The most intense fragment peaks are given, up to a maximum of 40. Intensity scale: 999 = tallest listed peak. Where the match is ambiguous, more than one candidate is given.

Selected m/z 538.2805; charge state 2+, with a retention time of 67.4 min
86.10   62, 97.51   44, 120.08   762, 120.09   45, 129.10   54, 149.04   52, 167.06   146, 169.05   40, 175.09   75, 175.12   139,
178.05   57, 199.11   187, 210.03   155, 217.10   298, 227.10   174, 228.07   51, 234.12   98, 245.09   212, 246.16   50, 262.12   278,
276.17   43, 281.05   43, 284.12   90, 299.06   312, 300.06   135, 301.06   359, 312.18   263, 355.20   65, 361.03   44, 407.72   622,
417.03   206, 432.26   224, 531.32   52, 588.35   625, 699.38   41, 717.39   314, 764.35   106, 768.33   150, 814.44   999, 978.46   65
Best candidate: FNPEGVGVTR, high
PTMs: none | Elemental formula: C47H74N14O15 | Calculated mass: 1074.5458 Da | Precursor error: +0.6 ppm | Measured neutral mass: 1074.546 Da | Stretches of unproven order: F1-N2, G7-V8
Assignments: y8 (814.44); imm. F (120.08); y6 (588.35); y8++ (407.72); y7 (717.39); b2 (262.12); y4 (432.26); b2-NH3 (245.09); internal PE-CO (199.11); internal PE (227.10); y1 (175.12); a2 (234.12); internal PEG (284.12); y5 (531.32); y2 (276.17); y7-H2O (699.38)

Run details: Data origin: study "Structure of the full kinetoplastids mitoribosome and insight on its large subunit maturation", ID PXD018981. Species listed for the study: Leishmania tarentolae and Trypanosoma cruzi cruzi. Digest: trypsin. MS instrument: Q Exactive.